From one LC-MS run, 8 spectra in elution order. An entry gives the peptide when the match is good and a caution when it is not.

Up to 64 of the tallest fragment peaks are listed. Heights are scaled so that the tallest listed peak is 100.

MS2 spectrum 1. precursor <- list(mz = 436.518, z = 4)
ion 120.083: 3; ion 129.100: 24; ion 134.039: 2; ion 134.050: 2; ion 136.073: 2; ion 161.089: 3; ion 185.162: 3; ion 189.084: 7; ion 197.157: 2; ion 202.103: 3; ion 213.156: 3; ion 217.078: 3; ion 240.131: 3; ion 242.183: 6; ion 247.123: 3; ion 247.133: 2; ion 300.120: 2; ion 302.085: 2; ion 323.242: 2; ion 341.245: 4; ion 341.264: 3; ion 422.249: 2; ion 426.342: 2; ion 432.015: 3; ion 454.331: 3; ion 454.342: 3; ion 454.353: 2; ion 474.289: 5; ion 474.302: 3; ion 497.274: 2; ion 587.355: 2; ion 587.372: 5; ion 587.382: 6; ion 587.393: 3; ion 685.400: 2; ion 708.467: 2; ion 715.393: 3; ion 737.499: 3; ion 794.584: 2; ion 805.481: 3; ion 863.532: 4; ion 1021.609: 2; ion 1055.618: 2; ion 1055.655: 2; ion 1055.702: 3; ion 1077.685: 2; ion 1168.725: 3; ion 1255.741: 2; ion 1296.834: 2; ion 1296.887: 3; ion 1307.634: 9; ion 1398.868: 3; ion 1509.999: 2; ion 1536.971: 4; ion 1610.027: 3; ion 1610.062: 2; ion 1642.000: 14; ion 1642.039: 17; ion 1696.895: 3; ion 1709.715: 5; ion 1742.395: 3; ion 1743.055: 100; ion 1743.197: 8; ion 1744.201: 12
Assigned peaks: {"134.039": "y1 +D", "247.133": "y2 +L", "474.289": "y4 +KV", "587.372": "y5 +L", "1296.887": "y11", "1642.000": "y14 +SEE", "189.084": "b2 +TS", "1610.027": "b14", "1536.971": "y13-H2O", "300.120": "b3-H2O", "161.089": "a2", "432.015": "parent-H2O++++", "1743.055": "parent"}
Candidate: TSEEKKIKVILKVLD
Confidence in the match: 0.90
Share of listed intensity explained: 44%
Cleavages seen: 7 of 14
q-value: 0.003

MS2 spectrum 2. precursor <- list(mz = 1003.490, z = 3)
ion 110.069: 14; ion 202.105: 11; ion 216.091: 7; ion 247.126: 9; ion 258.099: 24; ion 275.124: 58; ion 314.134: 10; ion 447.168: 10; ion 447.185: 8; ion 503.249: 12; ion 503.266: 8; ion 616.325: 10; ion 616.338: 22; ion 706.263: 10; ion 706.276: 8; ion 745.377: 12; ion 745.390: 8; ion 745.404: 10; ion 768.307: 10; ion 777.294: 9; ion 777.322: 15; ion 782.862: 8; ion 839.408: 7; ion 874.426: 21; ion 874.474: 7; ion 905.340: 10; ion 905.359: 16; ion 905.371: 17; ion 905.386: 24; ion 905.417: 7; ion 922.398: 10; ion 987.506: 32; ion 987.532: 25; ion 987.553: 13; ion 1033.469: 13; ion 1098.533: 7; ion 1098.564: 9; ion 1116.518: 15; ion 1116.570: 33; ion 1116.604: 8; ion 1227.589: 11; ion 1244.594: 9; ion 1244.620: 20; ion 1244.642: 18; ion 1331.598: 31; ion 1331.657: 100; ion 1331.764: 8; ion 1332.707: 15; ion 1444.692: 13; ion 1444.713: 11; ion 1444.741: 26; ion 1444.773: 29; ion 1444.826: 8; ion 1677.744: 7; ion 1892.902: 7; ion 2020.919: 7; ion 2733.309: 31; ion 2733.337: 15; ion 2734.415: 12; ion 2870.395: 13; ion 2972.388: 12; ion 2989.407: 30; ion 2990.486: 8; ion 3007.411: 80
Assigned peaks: no ion series assigned
Candidate: unknown

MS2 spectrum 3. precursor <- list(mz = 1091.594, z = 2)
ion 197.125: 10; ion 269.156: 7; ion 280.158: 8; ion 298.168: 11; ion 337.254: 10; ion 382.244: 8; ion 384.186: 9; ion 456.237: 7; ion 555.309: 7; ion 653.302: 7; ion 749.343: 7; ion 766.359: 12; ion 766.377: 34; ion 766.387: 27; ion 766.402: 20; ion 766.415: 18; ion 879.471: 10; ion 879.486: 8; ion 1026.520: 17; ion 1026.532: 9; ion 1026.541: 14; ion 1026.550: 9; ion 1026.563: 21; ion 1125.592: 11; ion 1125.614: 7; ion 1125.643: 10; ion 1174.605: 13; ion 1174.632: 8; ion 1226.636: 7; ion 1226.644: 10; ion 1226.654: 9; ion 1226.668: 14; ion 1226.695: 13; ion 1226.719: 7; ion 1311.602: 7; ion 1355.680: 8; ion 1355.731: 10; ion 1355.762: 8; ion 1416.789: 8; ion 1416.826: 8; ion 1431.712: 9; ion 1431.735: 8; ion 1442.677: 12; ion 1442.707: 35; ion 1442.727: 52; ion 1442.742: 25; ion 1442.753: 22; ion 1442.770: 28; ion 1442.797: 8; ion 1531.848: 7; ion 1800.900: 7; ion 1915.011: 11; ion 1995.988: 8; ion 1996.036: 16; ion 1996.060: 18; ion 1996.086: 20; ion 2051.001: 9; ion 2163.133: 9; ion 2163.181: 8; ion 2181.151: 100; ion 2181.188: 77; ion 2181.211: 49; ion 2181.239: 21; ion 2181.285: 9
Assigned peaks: {"269.156": "y2 +HL", "384.186": "y3 +D", "766.387": "y6 +PRE", "879.471": "y7 +L", "1026.541": "y8 +F", "1125.614": "y9 +V", "1226.654": "y10 +T", "1355.680": "y11 +E", "1442.727": "y12 +S", "1800.900": "y16", "382.244": "b4", "1416.789": "b14", "2051.001": "b19", "749.343": "y6-NH3"}
Candidate: GKPVTTGVSETVFLPREDHL
Confidence in the match: 0.99
Share of listed intensity explained: 18%
Cleavages seen: 11 of 19
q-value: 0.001

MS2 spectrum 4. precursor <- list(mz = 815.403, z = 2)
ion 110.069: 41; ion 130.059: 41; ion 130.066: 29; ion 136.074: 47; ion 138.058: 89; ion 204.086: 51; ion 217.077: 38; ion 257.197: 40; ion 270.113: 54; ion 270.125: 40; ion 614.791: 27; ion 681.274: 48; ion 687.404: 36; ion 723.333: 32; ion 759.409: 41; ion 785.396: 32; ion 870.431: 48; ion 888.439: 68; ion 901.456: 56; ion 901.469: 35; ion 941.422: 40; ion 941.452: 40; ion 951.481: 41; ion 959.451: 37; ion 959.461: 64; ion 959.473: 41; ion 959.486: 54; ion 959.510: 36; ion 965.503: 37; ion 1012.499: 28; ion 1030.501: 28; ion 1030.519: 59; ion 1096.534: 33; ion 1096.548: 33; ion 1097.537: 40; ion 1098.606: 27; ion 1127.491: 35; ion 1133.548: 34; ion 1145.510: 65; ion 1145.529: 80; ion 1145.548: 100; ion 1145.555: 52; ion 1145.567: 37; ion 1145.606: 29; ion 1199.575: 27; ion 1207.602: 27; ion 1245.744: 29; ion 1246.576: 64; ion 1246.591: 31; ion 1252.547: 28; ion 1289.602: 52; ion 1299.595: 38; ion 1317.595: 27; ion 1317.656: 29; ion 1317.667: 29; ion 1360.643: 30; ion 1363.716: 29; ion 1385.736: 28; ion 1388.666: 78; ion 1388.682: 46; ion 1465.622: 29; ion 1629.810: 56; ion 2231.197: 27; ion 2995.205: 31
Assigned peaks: no ion series assigned
Candidate: unassigned

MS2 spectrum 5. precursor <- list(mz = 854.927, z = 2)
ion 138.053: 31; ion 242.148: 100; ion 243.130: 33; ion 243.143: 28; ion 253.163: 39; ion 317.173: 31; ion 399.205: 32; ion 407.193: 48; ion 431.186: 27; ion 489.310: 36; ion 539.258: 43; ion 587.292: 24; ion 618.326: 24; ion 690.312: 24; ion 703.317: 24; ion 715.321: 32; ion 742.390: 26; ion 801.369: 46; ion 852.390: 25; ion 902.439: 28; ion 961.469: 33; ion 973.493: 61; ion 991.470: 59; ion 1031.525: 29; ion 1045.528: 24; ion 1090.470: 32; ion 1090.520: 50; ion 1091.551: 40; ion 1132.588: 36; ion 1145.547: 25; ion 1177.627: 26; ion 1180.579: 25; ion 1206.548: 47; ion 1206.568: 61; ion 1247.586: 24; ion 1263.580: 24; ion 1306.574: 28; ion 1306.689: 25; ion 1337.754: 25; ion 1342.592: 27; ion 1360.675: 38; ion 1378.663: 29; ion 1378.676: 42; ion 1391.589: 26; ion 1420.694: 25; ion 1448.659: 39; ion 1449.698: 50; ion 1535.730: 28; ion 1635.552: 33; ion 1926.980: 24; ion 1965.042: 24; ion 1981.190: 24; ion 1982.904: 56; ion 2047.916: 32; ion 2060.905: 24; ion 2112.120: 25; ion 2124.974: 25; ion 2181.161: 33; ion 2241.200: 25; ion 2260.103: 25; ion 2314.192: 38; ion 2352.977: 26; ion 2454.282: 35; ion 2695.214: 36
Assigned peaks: no ion series assigned
Candidate: unidentified

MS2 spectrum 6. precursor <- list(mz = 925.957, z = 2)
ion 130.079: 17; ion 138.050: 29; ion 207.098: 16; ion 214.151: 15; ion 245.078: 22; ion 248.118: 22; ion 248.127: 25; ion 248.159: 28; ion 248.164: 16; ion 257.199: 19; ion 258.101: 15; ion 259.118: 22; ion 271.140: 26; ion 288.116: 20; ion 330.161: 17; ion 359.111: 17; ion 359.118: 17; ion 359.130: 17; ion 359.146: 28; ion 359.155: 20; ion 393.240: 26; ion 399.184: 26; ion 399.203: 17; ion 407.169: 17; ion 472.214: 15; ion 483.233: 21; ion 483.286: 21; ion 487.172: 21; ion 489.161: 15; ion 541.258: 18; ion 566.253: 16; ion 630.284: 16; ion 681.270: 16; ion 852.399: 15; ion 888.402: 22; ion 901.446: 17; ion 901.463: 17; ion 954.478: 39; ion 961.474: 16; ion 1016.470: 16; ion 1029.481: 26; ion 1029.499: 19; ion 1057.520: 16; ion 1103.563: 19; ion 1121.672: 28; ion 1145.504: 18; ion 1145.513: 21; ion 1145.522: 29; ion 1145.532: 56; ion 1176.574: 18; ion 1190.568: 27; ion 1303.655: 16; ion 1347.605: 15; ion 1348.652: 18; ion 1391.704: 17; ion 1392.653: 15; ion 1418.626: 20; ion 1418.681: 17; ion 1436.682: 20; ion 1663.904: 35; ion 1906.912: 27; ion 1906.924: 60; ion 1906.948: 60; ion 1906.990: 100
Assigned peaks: no ion series assigned
Candidate: unassigned

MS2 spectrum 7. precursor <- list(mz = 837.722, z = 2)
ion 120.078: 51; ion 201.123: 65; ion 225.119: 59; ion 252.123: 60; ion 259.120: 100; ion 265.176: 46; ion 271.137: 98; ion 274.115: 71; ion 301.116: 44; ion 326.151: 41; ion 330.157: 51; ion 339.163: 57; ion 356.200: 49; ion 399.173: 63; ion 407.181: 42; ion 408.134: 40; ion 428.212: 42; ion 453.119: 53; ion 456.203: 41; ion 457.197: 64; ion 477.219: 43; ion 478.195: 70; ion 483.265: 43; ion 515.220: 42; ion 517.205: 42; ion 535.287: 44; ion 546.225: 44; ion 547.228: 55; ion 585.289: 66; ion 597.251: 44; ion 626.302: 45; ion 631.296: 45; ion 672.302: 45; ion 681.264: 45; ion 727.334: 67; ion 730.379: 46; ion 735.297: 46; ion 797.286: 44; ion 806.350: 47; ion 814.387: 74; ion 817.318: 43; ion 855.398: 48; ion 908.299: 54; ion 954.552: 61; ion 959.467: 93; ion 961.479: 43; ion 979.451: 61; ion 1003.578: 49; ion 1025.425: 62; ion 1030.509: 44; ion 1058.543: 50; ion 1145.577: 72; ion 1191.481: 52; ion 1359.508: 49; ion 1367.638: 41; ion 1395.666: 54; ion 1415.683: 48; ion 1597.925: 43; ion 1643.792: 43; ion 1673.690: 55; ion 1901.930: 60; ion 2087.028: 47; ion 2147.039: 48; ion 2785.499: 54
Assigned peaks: no ion series assigned
Candidate: no confident match

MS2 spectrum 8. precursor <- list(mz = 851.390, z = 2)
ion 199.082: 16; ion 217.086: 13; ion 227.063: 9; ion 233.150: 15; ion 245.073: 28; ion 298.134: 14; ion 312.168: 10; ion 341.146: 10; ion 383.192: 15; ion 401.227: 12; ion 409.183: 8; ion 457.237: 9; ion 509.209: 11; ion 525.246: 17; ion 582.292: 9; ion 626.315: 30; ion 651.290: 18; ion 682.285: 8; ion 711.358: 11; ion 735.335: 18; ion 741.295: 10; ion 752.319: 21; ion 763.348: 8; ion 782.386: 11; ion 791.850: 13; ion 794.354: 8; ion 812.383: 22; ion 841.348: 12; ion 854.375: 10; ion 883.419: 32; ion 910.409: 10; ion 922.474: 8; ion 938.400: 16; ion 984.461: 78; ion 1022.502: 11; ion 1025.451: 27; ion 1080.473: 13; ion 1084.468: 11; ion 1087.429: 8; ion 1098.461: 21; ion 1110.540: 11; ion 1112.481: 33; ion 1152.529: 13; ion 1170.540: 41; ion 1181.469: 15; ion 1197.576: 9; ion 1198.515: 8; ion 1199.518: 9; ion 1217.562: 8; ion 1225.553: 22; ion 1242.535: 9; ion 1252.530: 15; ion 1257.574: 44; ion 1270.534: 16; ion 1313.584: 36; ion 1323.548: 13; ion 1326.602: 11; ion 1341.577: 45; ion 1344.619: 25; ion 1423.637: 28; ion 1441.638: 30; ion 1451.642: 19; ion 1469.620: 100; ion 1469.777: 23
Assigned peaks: {"233.150": "y2 +IT", "1170.540": "y10", "1257.574": "y11 +S", "1344.619": "y12 +S", "1341.577": "b12", "1469.620": "b13 +Q", "735.335": "b13++", "791.850": "b14++ +I", "711.358": "y6-NH3", "782.386": "y7-NH3", "1152.529": "y10-H2O", "1326.602": "y12-H2O", "794.354": "y14-NH3++", "651.290": "b6-H2O", "1323.548": "b12-H2O", "1451.642": "b13-H2O", "1313.584": "a12", "1441.638": "a13"}
Candidate: PPYSSHSFAHETQIT
Confidence in the match: 0.65

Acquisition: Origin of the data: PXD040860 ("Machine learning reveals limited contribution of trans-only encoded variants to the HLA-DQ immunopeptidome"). The sample is from Homo sapiens. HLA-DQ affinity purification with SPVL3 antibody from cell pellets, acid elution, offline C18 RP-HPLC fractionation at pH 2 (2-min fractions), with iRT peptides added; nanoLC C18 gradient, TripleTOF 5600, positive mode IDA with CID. Recorded for this sample: run type: fraction series; strain: IHW09060; material: HLA-homozygous B lymphoblastoid cells; medium: RPMI with 15% fetal bovine serum and sodium pyruvate; extract: HLA-DQ-bound peptides (SPVL3 antibody affinity eluate); fraction: RP-HPLC fraction 22. No protease was used to prepare these peptides. The mass spectrometer was TripleTOF 5600.